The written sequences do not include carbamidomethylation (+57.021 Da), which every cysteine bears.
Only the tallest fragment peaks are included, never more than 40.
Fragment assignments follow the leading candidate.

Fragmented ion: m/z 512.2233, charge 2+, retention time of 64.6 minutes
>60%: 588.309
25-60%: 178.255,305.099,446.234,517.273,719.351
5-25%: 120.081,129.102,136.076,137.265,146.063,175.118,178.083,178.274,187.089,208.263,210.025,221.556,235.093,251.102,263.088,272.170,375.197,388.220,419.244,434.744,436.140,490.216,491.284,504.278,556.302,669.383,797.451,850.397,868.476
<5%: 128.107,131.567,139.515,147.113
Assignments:
146.06: a1
175.12: y1
235.09: int(MM-CO)
263.09: int(MM)
305.10: b2
375.20: y3
436.14: b3
446.23: y4
517.27: y5
588.31: y6
719.35: y7
850.40: y8
Ranked matches: {"[Acetyl]-MMMAAAAER": "99%"}
Mods: acetylation on the N-terminus; Molecular formula: C40H70N12O13S3; Theoretical neutral mass: 1022.4347 Da; Error: -2.6 ppm; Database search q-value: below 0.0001; Order not fixed by the main ion series: A7-E8

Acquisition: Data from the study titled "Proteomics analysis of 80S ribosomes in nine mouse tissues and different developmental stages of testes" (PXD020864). The sample material stems from Mus musculus. Sample conditions: material: liver; time: adult; extract: 80S ribosome (monosome) proteins. Proteins were subjected to digestion with trypsin. The instrument was Orbitrap Fusion Lumos, and the fragmentation method was HCD.